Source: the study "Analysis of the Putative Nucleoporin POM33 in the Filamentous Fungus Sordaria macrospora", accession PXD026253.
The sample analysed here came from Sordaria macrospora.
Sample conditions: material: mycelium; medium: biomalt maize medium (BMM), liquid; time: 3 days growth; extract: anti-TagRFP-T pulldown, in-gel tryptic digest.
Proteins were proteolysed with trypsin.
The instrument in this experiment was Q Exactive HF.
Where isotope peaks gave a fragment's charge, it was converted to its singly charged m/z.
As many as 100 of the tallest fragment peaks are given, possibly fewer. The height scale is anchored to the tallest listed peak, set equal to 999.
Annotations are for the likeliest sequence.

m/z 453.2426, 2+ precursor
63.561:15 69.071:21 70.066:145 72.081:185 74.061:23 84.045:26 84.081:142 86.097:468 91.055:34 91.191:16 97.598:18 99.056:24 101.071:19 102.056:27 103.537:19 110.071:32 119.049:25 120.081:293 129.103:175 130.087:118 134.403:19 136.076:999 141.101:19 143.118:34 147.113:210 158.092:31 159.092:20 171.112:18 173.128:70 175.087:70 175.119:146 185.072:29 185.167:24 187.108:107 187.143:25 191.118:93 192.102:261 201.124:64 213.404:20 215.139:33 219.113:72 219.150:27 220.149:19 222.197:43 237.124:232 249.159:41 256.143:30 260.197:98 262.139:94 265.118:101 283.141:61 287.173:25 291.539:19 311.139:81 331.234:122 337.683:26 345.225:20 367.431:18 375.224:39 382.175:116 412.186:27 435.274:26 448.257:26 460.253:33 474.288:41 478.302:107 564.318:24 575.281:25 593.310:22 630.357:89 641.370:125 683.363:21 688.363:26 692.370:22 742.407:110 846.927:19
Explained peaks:
ion	m/z
y1 +K	147.11
y2 +L	260.20
y3 +A	331.23
y4 +F	478.30
y5 +Y	641.37
y6 +T	742.41
b2 +YT	265.12
y1-H2O	129.10
y1-NH3	130.09
a2	237.12
internal-FA-CO	191.12
internal-FA	219.11
internal-YF	311.14
internal-YFA	382.18
internal-TYF	412.19
immonium T	74.06
immonium K-NH3	84.08
immonium L/I	86.10
immonium F	120.08
immonium Y	136.08
What it could be:
* YTYFALK	99%
PTMs: none
Calculated mass: 904.4695 Da
Error: +1.3 ppm
Cleavages seen: 6 of 6
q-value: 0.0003
Protein match: Very-long-chain (3R)-3-hydroxyacyl-CoA dehydratase (SMACR_01940, A0A8S8ZJV3)
Position in protein: 117-123
Protein's organism: Sordaria macrospora